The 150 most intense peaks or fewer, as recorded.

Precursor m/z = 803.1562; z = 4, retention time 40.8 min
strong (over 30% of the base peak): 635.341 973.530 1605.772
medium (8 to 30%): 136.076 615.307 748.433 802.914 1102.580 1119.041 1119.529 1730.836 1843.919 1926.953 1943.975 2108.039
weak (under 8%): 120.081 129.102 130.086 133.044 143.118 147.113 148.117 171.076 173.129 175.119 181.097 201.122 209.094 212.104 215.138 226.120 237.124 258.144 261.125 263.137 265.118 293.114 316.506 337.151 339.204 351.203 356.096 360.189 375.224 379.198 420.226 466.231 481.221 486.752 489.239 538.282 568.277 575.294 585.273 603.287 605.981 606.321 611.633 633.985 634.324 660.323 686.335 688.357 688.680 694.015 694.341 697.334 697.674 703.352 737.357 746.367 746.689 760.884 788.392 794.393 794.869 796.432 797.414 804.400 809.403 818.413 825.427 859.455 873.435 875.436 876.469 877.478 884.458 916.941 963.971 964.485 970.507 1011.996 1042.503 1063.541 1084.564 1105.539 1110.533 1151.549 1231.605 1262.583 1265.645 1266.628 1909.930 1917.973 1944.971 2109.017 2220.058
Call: [Gln->pyro-Glu]-QPAVSHPGHRPDKEPNLTYEPQLPYVEK
Posterior probability: 99%
Molecular formula: C145H217N39O44 | Monoisotopic mass: 3208.5942 Da | Mass error: +0.5 ppm | Intensity explained: 56% | Bonds covered: 19 of 27 | Protein match: Tight junction protein 1 (TJP1, Q07157) | Taxon: Homo sapiens | Neutral mass: 3208.596 Da
Annotated peaks:
- y1-H2O, 129.102
- y1-NH3, 130.086
- Imm-Y, 136.076
- y1, 147.113
- a2, 181.097
- b2, 209.094
- int(PN), 212.104
- int(LT), 215.138
- int(PQ), 226.120
- int(TY-CO), 237.124
- y2-H2O, 258.144
- int(PY), 261.125
- int(YV), 263.137
- int(TY), 265.118
- int(YE), 293.114
- int(PQL), 339.204
- a4, 351.203
- int(PYV), 360.189
- y3, 375.224
- b4, 379.198
- b5, 466.231
- y4, 538.282
- a6, 575.294
- b6-H2O, 585.273
- b6, 603.287
- b17 3+, 615.307
- y5, 635.341
- int(PGHRPD), 660.323
- y17 3+, 688.357
- b19 3+, 703.352
- b20 3+, 746.367
- y6, 748.433
- y13-H2O 2+, 788.392
- y13 2+, 797.414
- y20 3+, 818.413
- y7-NH3, 859.455
- y7, 876.469
- b18-H2O 2+, 963.971
- b18-NH3 2+, 964.485
- y8, 973.530
- y9-H2O, 1084.564
- y9, 1102.580
- b20-NH3 2+, 1110.533
- b20 2+, 1119.041
- b22 2+, 1231.605
- b12, 1262.583
- y10, 1265.645
- b16, 1730.836
- b17, 1843.919
- b18-H2O, 1926.953
- b19, 2108.039
- b20-NH3, 2220.058

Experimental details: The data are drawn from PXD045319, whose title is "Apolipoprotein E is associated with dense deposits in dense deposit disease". Sample: Homo sapiens. Conditions of this sample: material: laser-microdissected glomeruli (FFPE kidney biopsy). The peptides result from digestion with trypsin.